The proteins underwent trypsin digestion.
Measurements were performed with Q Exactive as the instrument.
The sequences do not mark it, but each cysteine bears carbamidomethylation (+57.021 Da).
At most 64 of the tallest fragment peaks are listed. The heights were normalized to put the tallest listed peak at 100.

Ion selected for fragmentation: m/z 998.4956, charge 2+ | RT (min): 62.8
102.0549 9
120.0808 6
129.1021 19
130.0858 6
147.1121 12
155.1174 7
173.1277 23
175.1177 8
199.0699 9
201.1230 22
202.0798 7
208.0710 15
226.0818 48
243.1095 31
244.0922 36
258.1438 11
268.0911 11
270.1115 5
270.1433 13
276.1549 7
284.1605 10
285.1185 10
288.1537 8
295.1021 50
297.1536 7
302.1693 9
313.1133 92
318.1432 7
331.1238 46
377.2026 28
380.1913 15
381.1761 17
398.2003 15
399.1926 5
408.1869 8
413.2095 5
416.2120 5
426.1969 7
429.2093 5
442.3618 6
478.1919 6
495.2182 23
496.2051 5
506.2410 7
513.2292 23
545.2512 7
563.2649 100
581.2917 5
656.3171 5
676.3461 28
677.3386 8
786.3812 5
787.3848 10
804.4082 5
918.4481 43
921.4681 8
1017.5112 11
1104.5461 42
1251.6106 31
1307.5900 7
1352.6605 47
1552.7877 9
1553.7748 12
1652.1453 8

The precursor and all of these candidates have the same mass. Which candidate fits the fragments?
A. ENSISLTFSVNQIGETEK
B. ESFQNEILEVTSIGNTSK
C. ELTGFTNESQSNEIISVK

The answer is A. Matched b and y fragment ions: 15 for A, 1 for B and 1 for C.

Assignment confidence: near certain
Labelled peaks:
* 102.0549 = a1
* 120.0808 = F immonium
* 129.1021 = y1-H2O
* 130.0858 = y1-NH3
* 147.1121 = y1
* 173.1277 = int SI-CO
* 201.1230 = int SI
* 202.0798 = int NS
* 226.0818 = b2-H2O
* 243.1095 = int NQ
* 244.0922 = b2
* 258.1438 = y2-H2O
* 270.1433 = int SIS-H2O
* 276.1549 = y2
* 284.1605 = int SLT-H2O
* 288.1537 = int SIS
* 302.1693 = int SLT
* 313.1133 = b3-H2O
* 331.1238 = b3
* 377.2026 = y3
* 413.2095 = int NQIG
* 426.1969 = b4-H2O
* 429.2093 = int SVNQ
* 506.2410 = y4
* 513.2292 = b5-H2O
* 545.2512 = y5-H2O
* 563.2649 = y5
* 676.3461 = y6
* 787.3848 = y7-NH3
* 804.4082 = y7
* 918.4481 = y8
* 1017.5112 = y9
* 1104.5461 = y10
* 1251.6106 = y11
* 1352.6605 = y12
* 1552.7877 = y14